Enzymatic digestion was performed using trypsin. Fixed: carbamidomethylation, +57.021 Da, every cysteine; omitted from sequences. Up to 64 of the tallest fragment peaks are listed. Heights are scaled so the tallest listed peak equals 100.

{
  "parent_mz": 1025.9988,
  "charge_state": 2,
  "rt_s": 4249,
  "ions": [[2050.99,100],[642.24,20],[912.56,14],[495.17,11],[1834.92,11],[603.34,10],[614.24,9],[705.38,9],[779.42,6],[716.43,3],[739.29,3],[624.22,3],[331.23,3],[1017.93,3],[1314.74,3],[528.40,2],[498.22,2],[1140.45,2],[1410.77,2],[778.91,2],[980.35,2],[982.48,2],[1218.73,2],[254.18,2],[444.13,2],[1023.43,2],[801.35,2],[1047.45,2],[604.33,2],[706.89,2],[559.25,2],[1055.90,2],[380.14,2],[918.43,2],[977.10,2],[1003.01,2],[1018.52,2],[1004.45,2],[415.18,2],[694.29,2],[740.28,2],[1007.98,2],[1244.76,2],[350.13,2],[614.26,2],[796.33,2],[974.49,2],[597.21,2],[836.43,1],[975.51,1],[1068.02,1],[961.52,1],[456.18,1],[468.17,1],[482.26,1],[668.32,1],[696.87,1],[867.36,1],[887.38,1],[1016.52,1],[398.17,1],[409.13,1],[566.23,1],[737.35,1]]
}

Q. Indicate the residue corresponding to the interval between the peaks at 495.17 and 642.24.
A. A difference of 147.07 is observed; it matches phenylalanine (F), residue mass 147.07.

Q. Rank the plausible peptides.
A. SEYDFPGDDIPVIQGSALK
Probability correct: 99%

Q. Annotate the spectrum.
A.
331.23  y3
380.14  b3
495.17  b4
498.22  int(PGDDI)
603.34  y6
624.22  b5-18
642.24  b5
696.87  y14-17^2+
705.38  y14^2+
716.43  y7
739.29  b6
778.91  y15^2+
796.33  b7
836.43  y16^2+
912.56  y9
982.48  y18^2+
1834.92  y17
2050.99  parent

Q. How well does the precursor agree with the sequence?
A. -3.1 ppm, based on a calculated m/z of 1026.0020.

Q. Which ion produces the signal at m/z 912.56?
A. The ion observed at m/z 912.56 is y9. It represents the last 9 residues (PVIQGSALK), charge 1+.